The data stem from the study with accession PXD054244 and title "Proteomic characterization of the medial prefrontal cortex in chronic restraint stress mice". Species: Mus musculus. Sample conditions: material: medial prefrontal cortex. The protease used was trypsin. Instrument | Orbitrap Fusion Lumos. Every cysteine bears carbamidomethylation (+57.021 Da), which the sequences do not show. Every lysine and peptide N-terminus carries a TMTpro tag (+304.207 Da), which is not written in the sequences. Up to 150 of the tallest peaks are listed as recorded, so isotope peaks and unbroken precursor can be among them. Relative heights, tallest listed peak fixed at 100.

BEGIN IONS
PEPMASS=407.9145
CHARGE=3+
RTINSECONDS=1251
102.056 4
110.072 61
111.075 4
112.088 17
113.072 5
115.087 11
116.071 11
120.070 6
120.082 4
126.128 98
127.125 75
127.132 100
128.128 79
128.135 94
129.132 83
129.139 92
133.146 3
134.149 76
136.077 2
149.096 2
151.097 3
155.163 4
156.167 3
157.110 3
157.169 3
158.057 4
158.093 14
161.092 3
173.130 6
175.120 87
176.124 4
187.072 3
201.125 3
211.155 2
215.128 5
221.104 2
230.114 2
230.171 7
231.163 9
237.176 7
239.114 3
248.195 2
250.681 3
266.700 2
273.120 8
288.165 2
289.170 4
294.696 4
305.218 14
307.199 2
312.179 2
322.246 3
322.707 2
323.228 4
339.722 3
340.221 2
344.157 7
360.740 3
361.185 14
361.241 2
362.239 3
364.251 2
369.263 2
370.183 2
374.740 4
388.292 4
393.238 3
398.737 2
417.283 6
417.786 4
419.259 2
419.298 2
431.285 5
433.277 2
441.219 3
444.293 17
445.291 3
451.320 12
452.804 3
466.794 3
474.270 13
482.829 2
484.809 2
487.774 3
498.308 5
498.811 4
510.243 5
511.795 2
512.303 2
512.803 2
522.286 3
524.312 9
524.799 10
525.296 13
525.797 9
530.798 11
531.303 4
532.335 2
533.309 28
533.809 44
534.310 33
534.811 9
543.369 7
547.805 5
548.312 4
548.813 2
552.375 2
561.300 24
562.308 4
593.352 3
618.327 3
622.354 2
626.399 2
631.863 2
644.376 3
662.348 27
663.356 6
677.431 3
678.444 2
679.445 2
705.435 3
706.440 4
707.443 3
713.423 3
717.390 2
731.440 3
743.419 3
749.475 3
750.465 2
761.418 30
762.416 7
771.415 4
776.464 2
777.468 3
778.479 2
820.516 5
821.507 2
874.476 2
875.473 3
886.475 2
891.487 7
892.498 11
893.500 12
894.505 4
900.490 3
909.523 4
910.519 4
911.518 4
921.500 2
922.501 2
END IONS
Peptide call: RVTSIADR [99%]
Elemental formula: C45[13C]7H93N15[15N]2O16 | Theoretical neutral mass: 1220.7162 Da | Backbone bonds with an ion: 7 of 7 | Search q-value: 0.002 | Measured neutral mass: 1220.722 Da
Marked peaks: [(175.120, "y1"), (361.185, "y3"), (474.270, "y4"), (561.300, "y5"), (662.348, "y6"), (761.418, "y7"), (231.163, "b1^2"), (374.740, "b4^2"), (431.285, "b5^2"), (466.794, "b6^2"), (524.312, "b7^2"), (157.110, "y1-H2O"), (158.093, "y1-NH3"), (273.120, "y2-NH3"), (344.157, "y3-NH3"), (322.707, "b3-NH3^2"), (731.440, "b4-NH3"), (112.088, "immonium R-NH3"), (305.218, "cleaved tag"), (126.128, "tag reporter"), (127.125, "tag reporter"), (127.132, "tag reporter"), (128.128, "tag reporter"), (128.135, "tag reporter"), (129.132, "tag reporter"), (129.139, "tag reporter"), (133.146, "tag reporter"), (134.149, "tag reporter"), (176.124, "y1 isotope"), (562.308, "y5 isotope"), (663.356, "y6 isotope"), (762.416, "y7 isotope")]